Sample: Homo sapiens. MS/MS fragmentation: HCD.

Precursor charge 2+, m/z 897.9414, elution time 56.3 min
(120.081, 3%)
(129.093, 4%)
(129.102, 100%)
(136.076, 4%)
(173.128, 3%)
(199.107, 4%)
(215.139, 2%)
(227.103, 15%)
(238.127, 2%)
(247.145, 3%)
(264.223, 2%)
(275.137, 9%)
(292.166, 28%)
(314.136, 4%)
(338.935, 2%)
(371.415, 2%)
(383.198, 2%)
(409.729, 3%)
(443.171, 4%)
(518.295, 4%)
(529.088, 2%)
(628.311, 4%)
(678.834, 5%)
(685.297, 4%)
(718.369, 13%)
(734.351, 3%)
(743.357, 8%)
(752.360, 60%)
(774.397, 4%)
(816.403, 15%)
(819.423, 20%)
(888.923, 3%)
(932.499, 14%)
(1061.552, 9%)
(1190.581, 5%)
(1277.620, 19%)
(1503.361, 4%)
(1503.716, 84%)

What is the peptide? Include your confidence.
* YKPESEELTAERITE - firm, 99%

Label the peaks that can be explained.
1503.716  y13
752.360  y13++
292.166  b2
819.423  y7
1277.620  y11
227.103  internal PE
816.403  y14++
932.499  y8
718.369  y6
1061.552  y9
275.137  b2-NH3
743.357  y13-H2O++
1190.581  y10
136.076  immonium Y
518.295  y4
314.136  internal PES
199.107  internal PE-CO
888.923  precursor-H2O++
215.139  internal LT

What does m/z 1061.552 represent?
m/z 1061.552 is assigned as y9, that is, the last 9 residues (ELTAERITE), charge 1+.

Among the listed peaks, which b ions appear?
b2.